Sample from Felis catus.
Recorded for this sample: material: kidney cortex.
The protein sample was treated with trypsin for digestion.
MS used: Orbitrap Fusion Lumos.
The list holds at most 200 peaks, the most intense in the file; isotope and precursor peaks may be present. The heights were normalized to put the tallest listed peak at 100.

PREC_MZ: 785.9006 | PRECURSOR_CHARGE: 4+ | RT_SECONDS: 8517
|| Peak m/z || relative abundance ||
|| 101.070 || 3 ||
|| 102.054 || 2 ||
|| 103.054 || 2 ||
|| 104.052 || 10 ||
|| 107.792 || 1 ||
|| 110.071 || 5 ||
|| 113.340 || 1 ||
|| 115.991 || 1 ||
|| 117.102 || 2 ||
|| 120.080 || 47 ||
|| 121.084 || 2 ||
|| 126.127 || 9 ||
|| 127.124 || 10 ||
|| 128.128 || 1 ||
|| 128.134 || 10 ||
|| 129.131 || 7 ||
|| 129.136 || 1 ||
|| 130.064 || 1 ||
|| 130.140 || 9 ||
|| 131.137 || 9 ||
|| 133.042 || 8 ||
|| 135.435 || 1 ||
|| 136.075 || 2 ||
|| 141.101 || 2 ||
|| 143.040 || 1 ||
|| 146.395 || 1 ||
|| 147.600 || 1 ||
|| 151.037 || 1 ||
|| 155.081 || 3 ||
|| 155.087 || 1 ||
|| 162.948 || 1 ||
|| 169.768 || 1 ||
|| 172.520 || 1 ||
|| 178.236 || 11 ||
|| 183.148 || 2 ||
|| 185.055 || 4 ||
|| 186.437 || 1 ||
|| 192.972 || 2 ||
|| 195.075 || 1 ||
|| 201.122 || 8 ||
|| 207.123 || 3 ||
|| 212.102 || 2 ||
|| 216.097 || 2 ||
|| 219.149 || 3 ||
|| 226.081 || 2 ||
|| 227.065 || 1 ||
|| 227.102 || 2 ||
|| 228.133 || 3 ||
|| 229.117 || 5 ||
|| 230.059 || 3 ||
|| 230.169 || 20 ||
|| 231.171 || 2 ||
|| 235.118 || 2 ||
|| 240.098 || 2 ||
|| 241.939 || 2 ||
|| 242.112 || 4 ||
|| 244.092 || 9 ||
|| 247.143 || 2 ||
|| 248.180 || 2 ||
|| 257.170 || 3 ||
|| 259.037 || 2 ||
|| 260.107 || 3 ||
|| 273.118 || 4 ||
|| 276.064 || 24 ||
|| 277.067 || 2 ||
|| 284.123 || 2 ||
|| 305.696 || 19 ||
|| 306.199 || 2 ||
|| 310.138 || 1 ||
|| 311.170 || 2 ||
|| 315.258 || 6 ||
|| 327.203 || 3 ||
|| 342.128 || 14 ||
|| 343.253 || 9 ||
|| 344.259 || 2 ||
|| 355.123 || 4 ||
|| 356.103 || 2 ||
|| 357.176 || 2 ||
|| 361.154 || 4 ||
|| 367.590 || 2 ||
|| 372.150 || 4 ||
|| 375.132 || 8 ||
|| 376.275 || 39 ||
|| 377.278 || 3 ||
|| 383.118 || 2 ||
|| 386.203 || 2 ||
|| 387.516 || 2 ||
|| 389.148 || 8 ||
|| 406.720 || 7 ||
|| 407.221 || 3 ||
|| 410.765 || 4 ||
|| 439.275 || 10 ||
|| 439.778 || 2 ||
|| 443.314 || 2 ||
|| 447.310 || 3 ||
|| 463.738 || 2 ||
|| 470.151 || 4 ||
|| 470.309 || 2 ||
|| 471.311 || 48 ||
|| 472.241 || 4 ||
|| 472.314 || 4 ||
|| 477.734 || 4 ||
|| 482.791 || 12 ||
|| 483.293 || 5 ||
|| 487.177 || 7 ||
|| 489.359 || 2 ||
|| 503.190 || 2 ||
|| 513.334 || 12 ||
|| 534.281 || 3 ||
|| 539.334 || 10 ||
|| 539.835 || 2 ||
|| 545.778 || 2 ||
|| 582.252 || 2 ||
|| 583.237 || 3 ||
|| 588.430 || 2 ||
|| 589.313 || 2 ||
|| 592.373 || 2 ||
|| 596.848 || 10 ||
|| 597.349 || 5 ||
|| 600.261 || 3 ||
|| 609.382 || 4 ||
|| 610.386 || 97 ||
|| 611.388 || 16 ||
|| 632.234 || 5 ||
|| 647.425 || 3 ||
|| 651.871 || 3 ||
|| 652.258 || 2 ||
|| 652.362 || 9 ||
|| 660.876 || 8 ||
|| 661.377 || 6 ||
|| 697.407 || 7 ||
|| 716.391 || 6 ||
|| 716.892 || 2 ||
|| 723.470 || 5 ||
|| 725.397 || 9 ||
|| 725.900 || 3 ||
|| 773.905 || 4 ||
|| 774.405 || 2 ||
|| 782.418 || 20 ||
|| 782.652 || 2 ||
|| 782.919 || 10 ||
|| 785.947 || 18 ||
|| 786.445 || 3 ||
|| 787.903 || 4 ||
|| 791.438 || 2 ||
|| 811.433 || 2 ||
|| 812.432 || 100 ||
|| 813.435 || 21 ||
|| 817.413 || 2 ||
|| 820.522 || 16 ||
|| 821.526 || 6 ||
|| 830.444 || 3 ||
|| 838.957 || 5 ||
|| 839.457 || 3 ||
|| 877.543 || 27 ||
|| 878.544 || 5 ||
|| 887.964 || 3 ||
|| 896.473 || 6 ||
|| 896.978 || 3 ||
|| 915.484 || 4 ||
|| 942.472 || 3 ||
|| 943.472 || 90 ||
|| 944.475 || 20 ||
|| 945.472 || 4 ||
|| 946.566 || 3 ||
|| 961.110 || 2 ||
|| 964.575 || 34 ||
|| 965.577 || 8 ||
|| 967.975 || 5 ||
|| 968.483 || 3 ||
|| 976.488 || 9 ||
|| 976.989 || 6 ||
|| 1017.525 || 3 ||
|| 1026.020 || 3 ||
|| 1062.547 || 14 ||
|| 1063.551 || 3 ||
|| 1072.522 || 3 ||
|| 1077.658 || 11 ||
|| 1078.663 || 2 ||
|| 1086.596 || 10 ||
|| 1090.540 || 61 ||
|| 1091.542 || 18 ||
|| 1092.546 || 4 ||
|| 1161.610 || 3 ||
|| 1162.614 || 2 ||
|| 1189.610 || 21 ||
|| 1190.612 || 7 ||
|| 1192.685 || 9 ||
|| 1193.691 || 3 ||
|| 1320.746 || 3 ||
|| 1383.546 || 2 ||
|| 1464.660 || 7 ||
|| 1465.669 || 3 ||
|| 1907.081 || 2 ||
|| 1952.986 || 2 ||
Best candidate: (tmt)-IQPEDMFVC(cam)DINEQDISGPLPHK(tmt), probability 99%
Theoretical neutral mass: 3139.5724 Da
Error: +0.3 ppm
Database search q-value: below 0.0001
Precursor neutral mass: 3139.573 Da
Order not fixed by the main ion series: P3-E4
Peak annotations: 101.070 is immonium Q, 102.054 is immonium E, 104.052 is immonium M, 110.071 is immonium H, 120.080 is immonium F, 121.084 is immonium F M+1, 126.127 is reporter, 127.124 is reporter, 128.128 is reporter, 128.134 is reporter, 129.131 is reporter, 129.136 is reporter, 130.140 is reporter, 131.137 is reporter, 133.042 is immonium C(cam), 155.081 is int. GP, 201.122 is int. IS, 207.123 is int. PH-CO, 216.097 is int. NE-CO, 219.149 is int. FV-CO, 226.081 is int. NE-H2O, 227.102 is int. PE, 228.133 is int. IN, 229.117 is int. DI, 230.169 is intact tag, 231.171 is intact tag M+1, 235.118 is int. PH, 242.112 is int. SGP, 244.092 is int. NE, 247.143 is int. FV, 257.170 is y2 2+, 260.107 is int. VC(cam), 276.064 is int. C(cam)D, 277.067 is int. C(cam)D M+1, 305.696 is y3 2+, 306.199 is y3 2+ M+1, 315.258 is a1, 342.128 is int. PED, 343.253 is b1, 344.259 is b1 M+1, 357.176 is int. INE, 372.150 is int. NEQ, 375.132 is int. VC(cam)D, 376.275 is y1, 377.278 is y1 M+1, 389.148 is int. C(cam)DI, 410.765 is y5 2+, 439.275 is y6 2+, 439.778 is y6 2+ M+1, 443.314 is a2, 471.311 is b2, 472.314 is b2 M+1, 482.791 is y7 2+, 483.293 is y7 2+ M+1, 487.177 is int. NEQD, 503.190 is int. C(cam)DIN, 513.334 is y2, 539.334 is y8 2+, 539.835 is y8 2+ M+1, 592.373 is y3-H2O, 596.848 is y9 2+, 597.349 is y9 2+ M+1, 610.386 is y3, 611.388 is y3 M+1, 651.871 is y10-H2O 2+, 652.362 is y10-NH3 2+, 660.876 is y10 2+, 661.377 is y10 2+ M+1, 697.407 is b4, 716.391 is y11-H2O 2+, 716.892 is y11-H2O 2+ M+1, 723.470 is y4, 725.397 is y11 2+, 725.900 is y11 2+ M+1, 773.905 is y12-NH3 2+, 774.405 is y12-NH3 2+ M+1, 782.418 is y12 2+, 782.919 is y12 2+ M+1, 812.432 is b5, 813.435 is b5 M+1, 820.522 is y5, 821.526 is y5 M+1, 830.444 is y13-NH3 2+, 838.957 is y13 2+, 839.457 is y13 2+ M+1, 877.543 is y6, 878.544 is y6 M+1, 887.964 is y14-NH3 2+, 896.473 is y14 2+, 896.978 is y14 2+ M+1, 915.484 is a6, 943.472 is b6, 944.475 is b6 M+1, 945.472 is b6 M+2, 946.566 is y7-H2O, 964.575 is y7, 965.577 is y7 M+1, 967.975 is y15-NH3 2+, 968.483 is y15-NH3 2+ M+1, 976.488 is y15 2+, 976.989 is y15 2+ M+1, 1026.020 is y16 2+, 1062.547 is a7, 1063.551 is a7 M+1, 1072.522 is b7-H2O, 1077.658 is y8, 1078.663 is y8 M+1, 1090.540 is b7, 1091.542 is b7 M+1, 1092.546 is b7 M+2, 1161.610 is a8, 1162.614 is a8 M+1, 1189.610 is b8, 1190.612 is b8 M+1, 1192.685 is y9, 1193.691 is y9 M+1, 1320.746 is y10, 1464.660 is b10, 1465.669 is b10 M+1